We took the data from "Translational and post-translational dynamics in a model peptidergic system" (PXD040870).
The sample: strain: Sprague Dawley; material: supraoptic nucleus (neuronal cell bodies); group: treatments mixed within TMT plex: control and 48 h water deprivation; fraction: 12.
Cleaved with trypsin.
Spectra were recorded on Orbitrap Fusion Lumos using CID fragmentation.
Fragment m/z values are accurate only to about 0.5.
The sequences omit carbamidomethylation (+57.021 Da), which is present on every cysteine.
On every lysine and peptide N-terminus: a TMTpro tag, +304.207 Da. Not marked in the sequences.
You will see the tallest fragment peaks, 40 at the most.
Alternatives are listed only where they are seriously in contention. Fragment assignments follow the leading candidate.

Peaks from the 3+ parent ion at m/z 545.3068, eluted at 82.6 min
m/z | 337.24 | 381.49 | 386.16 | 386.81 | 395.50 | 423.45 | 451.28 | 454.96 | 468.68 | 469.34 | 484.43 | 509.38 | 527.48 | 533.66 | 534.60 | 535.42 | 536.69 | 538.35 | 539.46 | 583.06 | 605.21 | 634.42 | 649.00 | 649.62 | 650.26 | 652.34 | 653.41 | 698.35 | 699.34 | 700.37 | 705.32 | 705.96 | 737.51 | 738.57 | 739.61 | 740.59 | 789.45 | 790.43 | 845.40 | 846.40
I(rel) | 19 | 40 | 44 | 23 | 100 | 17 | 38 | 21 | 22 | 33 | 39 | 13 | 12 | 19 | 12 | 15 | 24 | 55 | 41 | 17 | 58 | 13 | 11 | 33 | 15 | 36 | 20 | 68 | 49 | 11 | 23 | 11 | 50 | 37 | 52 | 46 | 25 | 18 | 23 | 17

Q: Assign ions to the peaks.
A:
451.28 y1
538.35 y2
698.35 y3
845.40 y4
423.45 y4^2
535.42 y6^2
652.34 b3
789.45 b4
395.50 b4^2
468.68 b5^2
634.42 b3-18
653.41 b3 13C

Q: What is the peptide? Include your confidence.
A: LFSHFCSK (confidence 99%)

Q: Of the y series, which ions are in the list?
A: y1, y2, y3, y4 and y6.

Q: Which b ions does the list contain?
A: b3, b4 and b5.